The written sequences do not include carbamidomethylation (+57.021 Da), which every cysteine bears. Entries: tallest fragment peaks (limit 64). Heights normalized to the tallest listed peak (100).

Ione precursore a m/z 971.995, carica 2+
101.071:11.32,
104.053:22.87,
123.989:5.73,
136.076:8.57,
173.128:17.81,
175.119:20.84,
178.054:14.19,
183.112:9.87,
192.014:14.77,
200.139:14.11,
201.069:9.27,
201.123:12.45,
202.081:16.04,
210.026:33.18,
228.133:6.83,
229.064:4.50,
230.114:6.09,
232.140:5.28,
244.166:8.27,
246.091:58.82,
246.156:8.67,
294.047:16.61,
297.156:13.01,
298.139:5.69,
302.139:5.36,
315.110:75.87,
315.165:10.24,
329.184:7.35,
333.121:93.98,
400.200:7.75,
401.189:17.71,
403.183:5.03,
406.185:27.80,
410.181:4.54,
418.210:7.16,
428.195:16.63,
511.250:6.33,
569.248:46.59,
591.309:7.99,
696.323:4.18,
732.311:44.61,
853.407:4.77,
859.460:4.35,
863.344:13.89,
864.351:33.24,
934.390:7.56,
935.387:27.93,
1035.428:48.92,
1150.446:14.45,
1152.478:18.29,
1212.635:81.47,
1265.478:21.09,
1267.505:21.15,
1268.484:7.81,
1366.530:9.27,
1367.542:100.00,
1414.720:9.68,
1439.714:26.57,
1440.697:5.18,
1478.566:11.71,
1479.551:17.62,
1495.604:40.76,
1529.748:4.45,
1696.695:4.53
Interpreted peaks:
y1+ +R 175.119
y2+ +G 232.140
y8+ 859.460
y12+ 1212.635
y14+ +TT 1414.720
y15+ +D 1529.748
b2+ +QV 228.133
b3+ +S 315.165
b3-H2O+ 297.156
b3-NH3+ 298.139
b5-H2O+ 511.250
a1+ 101.071
a2+ 200.139
Leading candidate: QVSVDTTPQGAAINESLGR
Conf.: 90%
Chemical formula: C80H135N25O31; Calculated monoisotopic mass: 1941.9756 Da; Backbone bonds with an ion: 8 of 18; Precursor neutral mass: 1941.975 Da; Residues whose order the peaks leave open: Q1-V2, P8-A11, A12-L17

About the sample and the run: Protease: trypsin. Analysis was carried out on Orbitrap Fusion. These are deconvoluted peaks, so an ion of higher charge, the precursor included, can appear at its 1+ m/z.